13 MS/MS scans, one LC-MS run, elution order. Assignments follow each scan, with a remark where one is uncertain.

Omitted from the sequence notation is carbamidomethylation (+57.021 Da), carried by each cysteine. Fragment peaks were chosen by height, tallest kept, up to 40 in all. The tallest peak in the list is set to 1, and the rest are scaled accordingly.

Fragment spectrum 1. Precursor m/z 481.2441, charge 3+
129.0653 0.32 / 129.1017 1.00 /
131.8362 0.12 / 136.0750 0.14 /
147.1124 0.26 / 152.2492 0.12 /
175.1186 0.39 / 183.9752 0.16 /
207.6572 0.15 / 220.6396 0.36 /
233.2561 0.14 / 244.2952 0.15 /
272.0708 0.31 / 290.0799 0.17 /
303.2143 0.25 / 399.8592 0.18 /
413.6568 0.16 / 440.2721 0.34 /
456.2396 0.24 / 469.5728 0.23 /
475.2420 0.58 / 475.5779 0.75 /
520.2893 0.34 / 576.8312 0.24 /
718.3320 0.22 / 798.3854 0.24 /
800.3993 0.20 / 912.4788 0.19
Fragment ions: y1 +R = 175.1186, y2 +K = 303.2143, y3 +H = 440.2721, y3 2+ = 220.6396, y6 +DQD = 798.3854, y7 2+ +L = 456.2396, y8 2+ +K = 520.2893, y9 2+ +L = 576.8312, b2 +EC = 290.0799, b2-H2O = 272.0708, p-H2O 3+ = 475.2420, p-H2O 3+ M+1 = 475.5779
Possible peptides:
- ECLKLDQDHKR | 99%
Error: -2.7 ppm; Explained intensity: 53%; Taxon: Homo sapiens; Order not shown by the fragments: E1-C2, D6-D8

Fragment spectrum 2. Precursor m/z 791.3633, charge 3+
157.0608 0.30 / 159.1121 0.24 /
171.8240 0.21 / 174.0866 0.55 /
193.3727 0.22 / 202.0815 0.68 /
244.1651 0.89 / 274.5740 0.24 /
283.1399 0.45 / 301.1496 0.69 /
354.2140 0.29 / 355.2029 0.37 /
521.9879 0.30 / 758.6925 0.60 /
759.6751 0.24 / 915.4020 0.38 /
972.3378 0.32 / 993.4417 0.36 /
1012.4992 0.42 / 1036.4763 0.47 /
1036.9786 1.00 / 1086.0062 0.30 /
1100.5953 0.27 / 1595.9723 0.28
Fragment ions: y2 +PK = 244.1651, y10 = 1100.5953, y18 2+ = 1036.4763, y19 2+ +V = 1086.0062, b2 +NS = 202.0815, b3 +V = 301.1496, y3-H2O = 354.2140, y3-NH3 = 355.2029, b3-H2O = 283.1399, a2 = 174.0866, y18 2+ M+1 = 1036.9786
Possible peptides:
- NSVSSCDQEHQSALEEAKQPK | 60%
- something else | 40%

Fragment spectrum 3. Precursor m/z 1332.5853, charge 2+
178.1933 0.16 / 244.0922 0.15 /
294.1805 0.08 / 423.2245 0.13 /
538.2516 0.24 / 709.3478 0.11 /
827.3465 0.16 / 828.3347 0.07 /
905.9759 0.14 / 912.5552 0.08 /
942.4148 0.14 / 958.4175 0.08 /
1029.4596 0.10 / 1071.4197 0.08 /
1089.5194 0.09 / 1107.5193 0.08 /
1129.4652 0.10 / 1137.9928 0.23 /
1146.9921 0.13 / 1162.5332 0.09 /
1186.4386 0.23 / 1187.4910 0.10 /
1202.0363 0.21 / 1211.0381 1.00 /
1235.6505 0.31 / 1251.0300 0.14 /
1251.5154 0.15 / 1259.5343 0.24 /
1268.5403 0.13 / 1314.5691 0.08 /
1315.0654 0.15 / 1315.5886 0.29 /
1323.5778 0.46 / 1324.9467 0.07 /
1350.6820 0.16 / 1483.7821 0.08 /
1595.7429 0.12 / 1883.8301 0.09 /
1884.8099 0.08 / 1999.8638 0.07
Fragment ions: y6 = 709.3478, y10 = 1235.6505, y11 +D = 1350.6820, y16 = 1883.8301, y16 2+ = 942.4148, y20 2+ = 1162.5332, y21 2+ +P = 1211.0381, b2 +EN = 244.0922, b21 2+ = 1202.0363, b22 2+ +D = 1259.5343, b22-NH3 2+ = 1251.0300, p-H2O 2+ = 1323.5778, internal PPV = 294.1805, internal PPVE = 423.2245, internal PPVED = 538.2516
Possible peptides:
- ENPPVEDSSDEDDKRNQGNLYDK | 90%
Error: -0.8 ppm; Explained intensity: 54%; Taxon: Homo sapiens; Order not shown by the fragments: E1-N2, P4-D7, S8-D12, K14-Q17, G18-Y21

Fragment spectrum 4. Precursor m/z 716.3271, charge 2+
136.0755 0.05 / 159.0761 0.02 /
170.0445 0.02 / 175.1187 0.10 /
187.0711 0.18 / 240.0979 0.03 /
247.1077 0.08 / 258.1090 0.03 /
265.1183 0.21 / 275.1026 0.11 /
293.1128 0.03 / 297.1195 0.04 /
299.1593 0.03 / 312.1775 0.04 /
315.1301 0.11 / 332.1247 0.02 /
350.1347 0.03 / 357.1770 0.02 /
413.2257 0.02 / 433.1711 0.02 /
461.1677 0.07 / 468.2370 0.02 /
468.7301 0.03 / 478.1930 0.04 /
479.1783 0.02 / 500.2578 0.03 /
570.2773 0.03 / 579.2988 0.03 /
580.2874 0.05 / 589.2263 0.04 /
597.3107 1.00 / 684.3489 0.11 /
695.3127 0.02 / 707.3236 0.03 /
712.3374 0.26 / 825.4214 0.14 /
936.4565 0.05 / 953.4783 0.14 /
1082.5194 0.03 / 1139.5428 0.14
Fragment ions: y1 +R = 175.1187, y2 +H = 312.1775, y3 +T = 413.2257, y4 +S = 500.2578, y5 +P = 597.3107, y6 +D = 712.3374, y7 +I = 825.4214, y8 +Q = 953.4783, y9 +E = 1082.5194, y10 +G = 1139.5428, y10 2+ = 570.2773, b2 +EY = 293.1128, b3 +G = 350.1347, b4 +E = 479.1783, y5-H2O = 579.2988, y5-NH3 = 580.2874, y6-NH3 = 695.3127, y8-NH3 = 936.4565, y8-H2O 2+ = 468.2370, y8-NH3 2+ = 468.7301, b2-H2O = 275.1026, b3-H2O = 332.1247, b4-H2O = 461.1677, b5-H2O = 589.2263, a2 = 265.1183, p-H2O 2+ = 707.3236, internal GE-CO = 159.0761, internal GE = 187.0711, internal EQ-H2O = 240.0979, internal EQ = 258.1090, internal GEQ-H2O = 297.1195, internal GEQ = 315.1301, internal QID = 357.1770, internal YGEQ = 478.1930, immonium Y = 136.0755
Possible peptides:
- EYGEQIDPSTHR | 99%
Error: -2.1 ppm; Explained intensity: 93%; Taxon: Homo sapiens; Order not shown by the fragments: E1-Y2

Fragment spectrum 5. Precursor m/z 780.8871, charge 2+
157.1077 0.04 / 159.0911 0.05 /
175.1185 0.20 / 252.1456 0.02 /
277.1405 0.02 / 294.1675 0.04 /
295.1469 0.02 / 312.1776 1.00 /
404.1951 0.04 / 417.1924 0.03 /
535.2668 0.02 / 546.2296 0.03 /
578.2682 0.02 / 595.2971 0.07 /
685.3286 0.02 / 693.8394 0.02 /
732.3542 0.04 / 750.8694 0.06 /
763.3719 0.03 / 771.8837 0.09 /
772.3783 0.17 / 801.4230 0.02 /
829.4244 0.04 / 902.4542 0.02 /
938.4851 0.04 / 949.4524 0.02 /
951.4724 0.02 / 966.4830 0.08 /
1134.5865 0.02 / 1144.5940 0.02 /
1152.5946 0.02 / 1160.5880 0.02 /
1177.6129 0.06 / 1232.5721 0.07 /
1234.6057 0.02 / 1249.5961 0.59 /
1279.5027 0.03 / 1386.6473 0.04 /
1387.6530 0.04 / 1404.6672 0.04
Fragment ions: y1 +R = 175.1185, y2 +H = 312.1776, y5 +PAD = 595.2971, y6 +H = 732.3542, y8 +GL = 902.4542, y10 +EL = 1144.5940, y12 +ME = 1404.6672, b3 +RME = 417.1924, b4 +E = 546.2296, b7 +LGL = 829.4244, b8 +H = 966.4830, b10 +PA = 1134.5865, b11 +D = 1249.5961, b12 +H = 1386.6473, b12 2+ = 693.8394, y1-H2O = 157.1077, y2-H2O = 294.1675, y2-NH3 = 295.1469, y5-NH3 = 578.2682, y12-NH3 = 1387.6530, b8-NH3 = 949.4524, b11-NH3 = 1232.5721, b12-NH3 2+ = 685.3286, a8 = 938.4851, p-H2O 2+ = 771.8837, p-NH3 2+ = 772.3783
Possible peptides:
- RMEELGLHPADHR | 99%
Error: -2.0 ppm; Explained intensity: 87%; Taxon: Homo sapiens; Order not shown by the fragments: M2-E3, G6-L7, P9-A10

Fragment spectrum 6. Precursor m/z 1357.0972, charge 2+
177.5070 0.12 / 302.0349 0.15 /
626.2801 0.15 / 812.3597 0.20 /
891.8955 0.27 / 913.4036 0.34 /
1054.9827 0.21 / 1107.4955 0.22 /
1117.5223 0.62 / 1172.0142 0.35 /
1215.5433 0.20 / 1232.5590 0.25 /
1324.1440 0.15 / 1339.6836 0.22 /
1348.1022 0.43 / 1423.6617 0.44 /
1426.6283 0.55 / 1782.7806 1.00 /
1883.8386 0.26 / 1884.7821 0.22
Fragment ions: y10 = 1117.5223, y11 +D = 1232.5590, y13 +GH = 1426.6283, y16 +PCV = 1782.7806, y16 2+ = 891.8955, y17 +T = 1883.8386, y20 2+ +GSW = 1107.4955, b7-H2O = 626.2801, b8-H2O = 812.3597, b9-H2O = 913.4036, p-H2O 2+ = 1348.1022
Possible peptides:
- ELEGAGSWTPCVGHDGGRDQQETNL | 90%
Error: -1.3 ppm; Explained intensity: 68%; Taxon: Homo sapiens; Order not shown by the fragments: E1-A5, G6-W8, P10-V12, G13-H14, G16-L25

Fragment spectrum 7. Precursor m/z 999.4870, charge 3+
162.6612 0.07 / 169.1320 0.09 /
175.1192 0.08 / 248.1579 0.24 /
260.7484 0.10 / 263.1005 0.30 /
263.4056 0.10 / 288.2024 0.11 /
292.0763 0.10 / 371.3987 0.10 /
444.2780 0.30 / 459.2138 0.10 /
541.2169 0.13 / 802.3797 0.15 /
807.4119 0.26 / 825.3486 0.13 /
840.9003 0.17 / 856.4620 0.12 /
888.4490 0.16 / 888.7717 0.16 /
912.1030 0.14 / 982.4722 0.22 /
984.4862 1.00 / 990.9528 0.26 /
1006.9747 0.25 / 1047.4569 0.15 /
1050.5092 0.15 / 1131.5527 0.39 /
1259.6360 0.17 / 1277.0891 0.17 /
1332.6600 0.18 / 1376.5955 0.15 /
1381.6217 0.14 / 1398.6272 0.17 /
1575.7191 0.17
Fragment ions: y2 +TK = 248.1579, y4 +PV = 444.2780, y9 = 984.4862, y10 +F = 1131.5527, y11 +K = 1259.6360, b2 +FD = 263.1005, b12 = 1398.6272, b17 2+ = 1006.9747, b22 2+ = 1277.0891, internal PDDVN = 541.2169
Possible peptides:
- FDAPEDSHLEKEPLEKFPDDVNPVTK | 60%
- something else | 40%

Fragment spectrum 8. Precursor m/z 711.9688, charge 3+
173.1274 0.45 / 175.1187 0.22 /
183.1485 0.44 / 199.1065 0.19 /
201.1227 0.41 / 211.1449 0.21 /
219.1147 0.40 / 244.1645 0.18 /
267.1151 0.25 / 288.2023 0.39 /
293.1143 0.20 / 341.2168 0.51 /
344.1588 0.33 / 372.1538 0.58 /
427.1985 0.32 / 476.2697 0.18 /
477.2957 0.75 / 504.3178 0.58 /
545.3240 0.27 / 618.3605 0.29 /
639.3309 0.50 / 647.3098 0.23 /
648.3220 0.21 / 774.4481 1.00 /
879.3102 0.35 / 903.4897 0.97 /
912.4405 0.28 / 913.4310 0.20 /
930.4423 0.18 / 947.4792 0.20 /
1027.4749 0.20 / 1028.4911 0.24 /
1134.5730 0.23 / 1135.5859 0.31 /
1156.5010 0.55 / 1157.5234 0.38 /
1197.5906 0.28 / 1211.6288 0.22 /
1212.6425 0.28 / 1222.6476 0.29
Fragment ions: y4 = 476.2697, y5 +Y = 639.3309, y7 +CL = 912.4405, y8 +D = 1027.4749, y9 +E = 1156.5010, b8 = 879.3102
Possible peptides:
- DSSSQENMVEDCLYETVK | 90%
Error: -1.5 ppm; Explained intensity: 15%; Taxon: Homo sapiens; Order not shown by the fragments: D1-M8, C12-L13, E15-K18

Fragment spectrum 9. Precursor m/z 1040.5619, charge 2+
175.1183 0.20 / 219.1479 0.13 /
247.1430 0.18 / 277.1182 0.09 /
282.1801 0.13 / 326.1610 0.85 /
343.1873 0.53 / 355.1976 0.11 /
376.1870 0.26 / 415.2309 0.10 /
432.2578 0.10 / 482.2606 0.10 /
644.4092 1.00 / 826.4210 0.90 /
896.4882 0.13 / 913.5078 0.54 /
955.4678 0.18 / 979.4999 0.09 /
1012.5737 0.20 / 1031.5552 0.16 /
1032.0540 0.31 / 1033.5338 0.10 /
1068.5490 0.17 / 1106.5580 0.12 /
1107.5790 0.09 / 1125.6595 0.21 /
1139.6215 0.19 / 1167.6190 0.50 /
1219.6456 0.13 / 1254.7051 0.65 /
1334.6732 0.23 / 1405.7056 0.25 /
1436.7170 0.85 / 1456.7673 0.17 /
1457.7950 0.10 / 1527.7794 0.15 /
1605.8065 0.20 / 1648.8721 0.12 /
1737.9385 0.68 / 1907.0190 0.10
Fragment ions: y1 +R = 175.1183, y4 +SIG = 432.2578, y6 +IV = 644.4092, y9 +PGD = 913.5078, y10 +V = 1012.5737, y11 +I = 1125.6595, y12 +E = 1254.7051, y14 +SD = 1456.7673, y17 +PIA = 1737.9385, b2 +WR = 343.1873, b7 = 826.4210, b8 +E = 955.4678, b9 +I = 1068.5490, b10 +V = 1167.6190, b13 +PGD = 1436.7170, b15 +IV = 1648.8721, y4-NH3 = 415.2309, y9-NH3 = 896.4882, b2-NH3 = 326.1610, a10 = 1139.6215, p-H2O 2+ = 1031.5552, p-NH3 2+ = 1032.0540, internal PIA = 282.1801, internal PGDIV = 482.2606
Possible peptides:
- WRPIASDEIVPGDIVSIGR | 99%
Error: -1.0 ppm; Explained intensity: 79%; Taxon: Homo sapiens; Order not shown by the fragments: W1-R2, P3-A5, S6-D7, P11-D13, I14-V15, S16-G18

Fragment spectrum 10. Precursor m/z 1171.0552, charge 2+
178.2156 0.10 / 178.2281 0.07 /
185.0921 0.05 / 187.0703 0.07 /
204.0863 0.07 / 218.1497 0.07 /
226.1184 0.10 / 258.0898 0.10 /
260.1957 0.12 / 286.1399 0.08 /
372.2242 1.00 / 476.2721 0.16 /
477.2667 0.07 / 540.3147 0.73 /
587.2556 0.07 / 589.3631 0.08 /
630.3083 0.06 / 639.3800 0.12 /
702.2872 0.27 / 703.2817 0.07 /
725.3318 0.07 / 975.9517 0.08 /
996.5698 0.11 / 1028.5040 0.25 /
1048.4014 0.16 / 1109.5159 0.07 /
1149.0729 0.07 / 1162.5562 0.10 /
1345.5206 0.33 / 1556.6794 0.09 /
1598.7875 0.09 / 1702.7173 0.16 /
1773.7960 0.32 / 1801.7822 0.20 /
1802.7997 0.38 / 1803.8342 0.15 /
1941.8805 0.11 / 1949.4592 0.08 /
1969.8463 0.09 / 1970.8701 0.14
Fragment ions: y2 +AK = 218.1497, y4 +PG = 372.2242, y6 +PA = 540.3147, y7 +V = 639.3800, y10 +PLF = 996.5698, b4 = 587.2556, b5 +D = 702.2872, b7 +CW = 1048.4014, b10 +PAE = 1345.5206, b13 +PLF = 1702.7173, b14 +V = 1801.7822, a14 = 1773.7960, p-NH3 2+ = 1162.5562, internal APG = 226.1184, b14 M+1 = 1802.7997
Possible peptides:
- WREDDCWPAEPLFVPAPGAK | 90%
Error: -1.7 ppm; Explained intensity: 63%; Taxon: Homo sapiens; Order not shown by the fragments: W1-D4, C6-W7, P8-E10, P11-F13, P15-A16, P17-G18, A19-K20

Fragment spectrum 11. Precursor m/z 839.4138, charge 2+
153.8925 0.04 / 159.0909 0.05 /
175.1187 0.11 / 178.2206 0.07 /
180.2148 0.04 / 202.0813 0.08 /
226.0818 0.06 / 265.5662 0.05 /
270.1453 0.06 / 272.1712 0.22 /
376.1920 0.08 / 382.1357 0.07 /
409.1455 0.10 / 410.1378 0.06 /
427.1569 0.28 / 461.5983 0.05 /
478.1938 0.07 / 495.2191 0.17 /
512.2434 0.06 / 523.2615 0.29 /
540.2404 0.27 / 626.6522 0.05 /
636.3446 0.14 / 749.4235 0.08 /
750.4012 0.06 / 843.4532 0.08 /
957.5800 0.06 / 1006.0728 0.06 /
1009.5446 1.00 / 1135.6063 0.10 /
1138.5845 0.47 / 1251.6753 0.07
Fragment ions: y1 +R = 175.1187, y3 +SN = 376.1920, y4 +F = 523.2615, y5 +I = 636.3446, y6 +L = 749.4235, y8 +PY = 1009.5446, y9 +E = 1138.5845, y10 +I = 1251.6753, b2 +[-17.0265]-QN = 226.0818, b4 +SN = 427.1569, b5 +I = 540.2404, b4-H2O = 409.1455, a5 = 512.2434, internal NS = 202.0813
Possible peptides:
- [-17.0265]-QNSNIEPYLIFSNR | 99%
Error: -1.7 ppm; Explained intensity: 69%; Taxon: Homo sapiens; Order not shown by the fragments: Q1-N2, S3-N4, P7-Y8, S12-N13

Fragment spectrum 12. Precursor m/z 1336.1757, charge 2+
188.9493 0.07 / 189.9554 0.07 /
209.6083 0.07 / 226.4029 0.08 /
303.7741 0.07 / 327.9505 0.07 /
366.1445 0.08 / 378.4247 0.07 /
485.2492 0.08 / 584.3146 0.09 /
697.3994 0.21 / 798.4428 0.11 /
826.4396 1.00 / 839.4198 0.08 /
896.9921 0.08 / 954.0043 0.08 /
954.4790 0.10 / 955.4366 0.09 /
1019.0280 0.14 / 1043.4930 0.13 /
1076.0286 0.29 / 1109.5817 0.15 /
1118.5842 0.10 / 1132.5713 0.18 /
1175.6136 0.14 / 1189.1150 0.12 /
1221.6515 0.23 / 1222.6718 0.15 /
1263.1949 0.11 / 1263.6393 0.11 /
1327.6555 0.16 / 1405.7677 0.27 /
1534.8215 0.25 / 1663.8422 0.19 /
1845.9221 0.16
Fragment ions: y14 2+ = 839.4198, y16 +PA = 1845.9221, b5 = 485.2492, b6 +V = 584.3146, b7 +L = 697.3994, b8 +E = 826.4396, b12 = 1221.6515, b14 +LA = 1405.7677, b15 +E = 1534.8215, b16 +E = 1663.8422, b18 2+ +KD = 954.0043, b20 2+ +ED = 1076.0286, b21 2+ +L = 1132.5713, b22 2+ +L = 1189.1150, a8 = 798.4428, p-NH3 2+ = 1327.6555
Possible peptides:
- RAAGEVLEPANLLAEEKDEDLLFE | 99%
Error: -0.7 ppm; Explained intensity: 65%; Taxon: Homo sapiens; Order not shown by the fragments: R1-E5, P9-A10, N11-L12, L13-A14, K17-D18, E19-D20, F23-E24

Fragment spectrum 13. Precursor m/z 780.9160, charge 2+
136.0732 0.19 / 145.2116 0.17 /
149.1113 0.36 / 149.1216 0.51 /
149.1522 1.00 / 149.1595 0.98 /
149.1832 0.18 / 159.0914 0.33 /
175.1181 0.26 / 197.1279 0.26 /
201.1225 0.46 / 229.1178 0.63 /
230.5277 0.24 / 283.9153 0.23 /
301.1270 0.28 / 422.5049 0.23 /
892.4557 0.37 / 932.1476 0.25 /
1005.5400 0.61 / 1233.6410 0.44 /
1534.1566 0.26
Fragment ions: y1 +R = 175.1181, y7 = 892.4557, y8 +I = 1005.5400, y10 +DI = 1233.6410, b2 +VE = 229.1178, a2 = 201.1225
Possible peptides:
- VEVDIIDDNFILR | 90%
Error: -1.3 ppm; Explained intensity: 34%; Taxon: Homo sapiens; Order not shown by the fragments: V1-E2, D4-I5, D7-L12

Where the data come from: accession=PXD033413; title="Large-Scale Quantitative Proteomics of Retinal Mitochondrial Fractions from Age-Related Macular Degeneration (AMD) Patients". Derived from Homo sapiens. Sample details: material: retinal pigment epithelium, organelle-enriched fraction; clinical group: early AMD (Minnesota Grading System stage 2). Protein cleavage by trypsin. Tandem mass spectra were obtained on Orbitrap Fusion Lumos.